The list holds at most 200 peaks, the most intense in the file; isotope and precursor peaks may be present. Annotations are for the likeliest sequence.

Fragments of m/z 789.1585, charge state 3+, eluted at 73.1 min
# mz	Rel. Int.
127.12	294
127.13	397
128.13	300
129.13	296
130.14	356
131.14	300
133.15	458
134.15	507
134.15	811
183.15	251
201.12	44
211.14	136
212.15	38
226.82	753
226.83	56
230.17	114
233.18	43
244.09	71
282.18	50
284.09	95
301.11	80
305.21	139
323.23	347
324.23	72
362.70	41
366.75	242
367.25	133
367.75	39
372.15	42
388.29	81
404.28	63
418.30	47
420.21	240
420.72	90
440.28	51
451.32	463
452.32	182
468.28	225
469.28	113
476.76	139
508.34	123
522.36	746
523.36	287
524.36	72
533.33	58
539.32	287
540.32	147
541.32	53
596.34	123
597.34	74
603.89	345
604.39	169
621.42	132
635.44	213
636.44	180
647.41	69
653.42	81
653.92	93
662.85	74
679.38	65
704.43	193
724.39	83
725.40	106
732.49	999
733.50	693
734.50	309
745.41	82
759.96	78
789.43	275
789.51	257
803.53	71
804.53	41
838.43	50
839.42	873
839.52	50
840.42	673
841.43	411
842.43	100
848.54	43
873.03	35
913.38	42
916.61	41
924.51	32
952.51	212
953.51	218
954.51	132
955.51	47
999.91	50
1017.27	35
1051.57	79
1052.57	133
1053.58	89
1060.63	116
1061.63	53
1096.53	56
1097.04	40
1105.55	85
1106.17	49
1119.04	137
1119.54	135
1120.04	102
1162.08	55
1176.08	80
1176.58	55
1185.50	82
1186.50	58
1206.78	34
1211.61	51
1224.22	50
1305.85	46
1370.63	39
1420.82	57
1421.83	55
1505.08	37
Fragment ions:
mz,ion
451.32,y1
508.34,y2
621.42,y3
848.54,y5
1060.63,y7
418.30,b1
1206.78,b5
603.89,b5^2
1305.85,b6
653.42,b6^2
873.03,b10^2
305.21,tag ion
127.12,reporter
127.13,reporter
128.13,reporter
129.13,reporter
130.14,reporter
131.14,reporter
133.15,reporter
134.15,reporter
134.15,reporter
452.32,y1 isotope
604.39,b5^2 isotope
653.92,b6^2 isotope
1061.63,y7 isotope
Ranked matches:
- (tmtpro)-IIK(tmtpro)QDVPDNLIGK(tmtpro) - 90%
Formula: C89[13C]21H188N20[15N]6O29
Calculated monoisotopic mass: 2364.4562 Da
Precursor error: -1.1 ppm
Intensity explained: 30%
Bonds covered: 7 of 12
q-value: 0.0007
Organism: Bdellovibrio bacteriovorus
Residues whose order the peaks leave open: I2-D5, P7-D8, N9-L10

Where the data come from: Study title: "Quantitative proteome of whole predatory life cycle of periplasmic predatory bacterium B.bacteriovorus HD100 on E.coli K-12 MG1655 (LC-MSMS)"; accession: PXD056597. Material from Bdellovibrio bacteriovorus HD100 was analysed. Sample conditions: strain: HD100 and K-12 MG1655; material: cell pellet; genotype: wild type; medium: Ca/HEPES buffer. Protease used: trypsin. Recorded on Orbitrap Fusion Lumos.